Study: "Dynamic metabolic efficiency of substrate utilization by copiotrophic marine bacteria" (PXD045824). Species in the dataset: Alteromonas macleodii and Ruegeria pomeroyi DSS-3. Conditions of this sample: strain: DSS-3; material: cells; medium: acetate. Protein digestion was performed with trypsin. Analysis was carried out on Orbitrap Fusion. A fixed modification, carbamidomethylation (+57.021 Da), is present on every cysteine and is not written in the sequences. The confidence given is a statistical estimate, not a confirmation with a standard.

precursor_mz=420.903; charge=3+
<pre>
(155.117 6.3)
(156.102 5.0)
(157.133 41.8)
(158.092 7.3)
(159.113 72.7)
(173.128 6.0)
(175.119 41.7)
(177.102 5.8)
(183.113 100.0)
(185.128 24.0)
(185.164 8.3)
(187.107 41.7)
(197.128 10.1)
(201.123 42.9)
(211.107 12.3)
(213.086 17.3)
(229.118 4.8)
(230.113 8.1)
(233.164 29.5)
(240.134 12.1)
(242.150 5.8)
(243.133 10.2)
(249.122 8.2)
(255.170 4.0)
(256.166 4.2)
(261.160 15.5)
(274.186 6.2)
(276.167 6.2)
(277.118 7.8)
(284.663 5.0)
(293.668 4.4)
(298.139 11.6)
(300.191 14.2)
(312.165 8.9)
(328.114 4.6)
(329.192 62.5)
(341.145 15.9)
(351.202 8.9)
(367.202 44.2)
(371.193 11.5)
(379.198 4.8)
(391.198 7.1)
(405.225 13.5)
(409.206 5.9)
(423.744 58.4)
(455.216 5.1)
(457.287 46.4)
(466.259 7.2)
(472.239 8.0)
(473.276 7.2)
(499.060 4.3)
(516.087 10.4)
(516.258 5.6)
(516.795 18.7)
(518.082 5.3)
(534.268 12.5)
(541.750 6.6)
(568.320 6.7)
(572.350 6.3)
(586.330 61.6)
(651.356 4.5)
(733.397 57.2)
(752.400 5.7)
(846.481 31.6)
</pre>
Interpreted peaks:
* 175.119 = y1 +R
* 329.192 = y3 +PG
* 457.287 = y4 +K
* 586.330 = y5 +E
* 293.668 = y5^2+
* 733.397 = y6 +F
* 367.202 = y6^2+
* 846.481 = y7 +L
* 423.744 = y7^2+
* 473.276 = y8^2+ +V
* 516.795 = y9^2+ +S
* 229.118 = b2 +EV
* 158.092 = y1-17
* 312.165 = y3-17
* 568.320 = y5-18
* 284.663 = y5-18^2+
* 211.107 = b2-18
* 298.139 = b3-18
* 201.123 = a2
* 159.113 = internal-VS-28
* 187.107 = internal-VS
* 233.164 = internal-LF-28
* 249.122 = internal-FE-28
* 261.160 = internal-LF
* 277.118 = internal-FE
* 300.191 = internal-SVL
Peptide call: EVSVLFEKPGR
Confidence: firm
Close rivals: none in contention
Modifications: none | Chemical formula: C57H93N15O17 | Matched intensity: 62% | Cleavages seen: 8 of 10 | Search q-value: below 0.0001 | Protein's organism: Ruegeria pomeroyi | Precursor neutral mass: 1259.687 Da | Stretches of unproven order: E1-V2, P9-G10